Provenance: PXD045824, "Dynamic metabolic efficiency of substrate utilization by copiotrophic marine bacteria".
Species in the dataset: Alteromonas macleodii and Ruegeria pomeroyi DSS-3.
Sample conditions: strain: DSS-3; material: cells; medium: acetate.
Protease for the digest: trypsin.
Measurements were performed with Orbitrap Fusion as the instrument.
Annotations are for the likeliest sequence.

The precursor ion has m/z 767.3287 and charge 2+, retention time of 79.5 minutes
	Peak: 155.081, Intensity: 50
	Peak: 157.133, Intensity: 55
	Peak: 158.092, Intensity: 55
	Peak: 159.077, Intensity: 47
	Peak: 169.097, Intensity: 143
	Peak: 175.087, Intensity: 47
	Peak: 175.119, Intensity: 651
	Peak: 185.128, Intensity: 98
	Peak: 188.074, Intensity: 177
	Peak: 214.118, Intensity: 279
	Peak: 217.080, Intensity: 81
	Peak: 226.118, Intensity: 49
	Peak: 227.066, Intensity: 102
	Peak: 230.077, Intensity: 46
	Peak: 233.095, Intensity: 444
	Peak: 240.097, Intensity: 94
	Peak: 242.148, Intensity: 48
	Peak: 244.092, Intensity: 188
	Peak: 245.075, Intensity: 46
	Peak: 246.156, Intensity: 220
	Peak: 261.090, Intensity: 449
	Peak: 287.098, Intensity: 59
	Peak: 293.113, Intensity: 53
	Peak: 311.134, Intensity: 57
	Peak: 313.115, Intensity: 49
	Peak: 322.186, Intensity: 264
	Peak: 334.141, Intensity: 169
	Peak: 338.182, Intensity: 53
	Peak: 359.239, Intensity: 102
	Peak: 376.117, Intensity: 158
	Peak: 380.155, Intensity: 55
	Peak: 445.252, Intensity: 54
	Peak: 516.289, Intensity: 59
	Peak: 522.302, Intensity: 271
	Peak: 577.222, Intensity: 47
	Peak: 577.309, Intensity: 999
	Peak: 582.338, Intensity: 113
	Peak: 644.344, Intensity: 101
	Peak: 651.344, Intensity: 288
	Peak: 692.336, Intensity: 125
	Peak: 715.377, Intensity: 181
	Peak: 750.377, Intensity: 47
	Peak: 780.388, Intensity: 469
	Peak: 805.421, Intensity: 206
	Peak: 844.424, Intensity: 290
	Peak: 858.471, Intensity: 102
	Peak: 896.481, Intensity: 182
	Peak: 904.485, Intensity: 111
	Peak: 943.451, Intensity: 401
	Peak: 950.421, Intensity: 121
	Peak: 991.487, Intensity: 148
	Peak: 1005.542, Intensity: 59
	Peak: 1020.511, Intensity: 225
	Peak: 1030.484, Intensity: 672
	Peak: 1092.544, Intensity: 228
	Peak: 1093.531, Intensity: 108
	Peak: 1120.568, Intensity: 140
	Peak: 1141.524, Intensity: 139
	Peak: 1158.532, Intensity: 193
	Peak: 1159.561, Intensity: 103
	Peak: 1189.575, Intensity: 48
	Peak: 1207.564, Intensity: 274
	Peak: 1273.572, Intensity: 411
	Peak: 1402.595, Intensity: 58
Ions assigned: 157.133 internal-LA-CO | 158.092 y1-NH3 | 175.119 y1 | 185.128 internal-LA | 217.080 internal-ED-CO | 227.066 internal-ED-H2O | 233.095 a2 | 244.092 internal-DQ | 245.075 internal-ED | 246.156 y2 | 261.090 b2 | 293.113 internal-YE | 359.239 y3 | 376.117 b3 | 522.302 y4 | 651.344 y5 | 780.388 y6 | 943.451 y7 | 1030.484 y8 | 1141.524 y9-NH3 | 1158.532 y9 | 1273.572 y10
Best match: MEDQSYEEYLAR
P(correct): 99%
Next best: n/a
Error: -1.6 ppm; Intensity explained: 49%; Bond coverage: 10 of 11; From protein: Cytochrome P450 family protein (SPO0764, Q5LVD8); Position in protein: 76-87; Protein's organism: Ruegeria pomeroyi; Stretches of unproven order: M1-E2